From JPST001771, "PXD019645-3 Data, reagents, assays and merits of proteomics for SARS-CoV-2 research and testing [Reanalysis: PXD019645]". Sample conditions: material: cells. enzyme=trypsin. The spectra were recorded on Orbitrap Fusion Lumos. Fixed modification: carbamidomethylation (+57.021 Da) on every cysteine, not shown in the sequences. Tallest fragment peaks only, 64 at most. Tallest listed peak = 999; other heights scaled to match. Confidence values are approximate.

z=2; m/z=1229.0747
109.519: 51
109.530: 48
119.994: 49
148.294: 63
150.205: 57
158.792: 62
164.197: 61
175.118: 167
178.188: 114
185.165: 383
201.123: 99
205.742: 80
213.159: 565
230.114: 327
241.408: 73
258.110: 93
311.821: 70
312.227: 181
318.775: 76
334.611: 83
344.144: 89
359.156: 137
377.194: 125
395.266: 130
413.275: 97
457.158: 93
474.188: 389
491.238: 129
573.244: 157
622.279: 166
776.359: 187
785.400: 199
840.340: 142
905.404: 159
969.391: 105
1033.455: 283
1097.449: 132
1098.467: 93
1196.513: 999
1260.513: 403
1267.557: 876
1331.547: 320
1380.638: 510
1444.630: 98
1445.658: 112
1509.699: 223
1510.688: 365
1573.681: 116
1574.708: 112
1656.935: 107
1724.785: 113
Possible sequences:
  LVVTQEDVELAYQEAM[Oxidation]MNMAR - 0.95
Modifications: oxidation on M16 | Mass error: -1.5 ppm | Bonds covered: 14 of 20 | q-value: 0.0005
Peak annotations: 175.118 (y1) | 185.165 (a2) | 213.159 (b2) | 312.227 (b3) | 344.144 (int EDV) | 359.156 (int TQE) | 377.194 (y3) | 395.266 (b4-H2O) | 413.275 (b4) | 491.238 (y4) | 622.279 (y5) | 785.400 (b7) | 969.391 (y8) | 1033.455 (y9-CH4SO) | 1097.449 (y9) | 1196.513 (y10-CH4SO) | 1260.513 (y10) | 1267.557 (y11-CH4SO) | 1331.547 (y11) | 1380.638 (y12-CH4SO) | 1444.630 (y12) | 1573.681 (y13)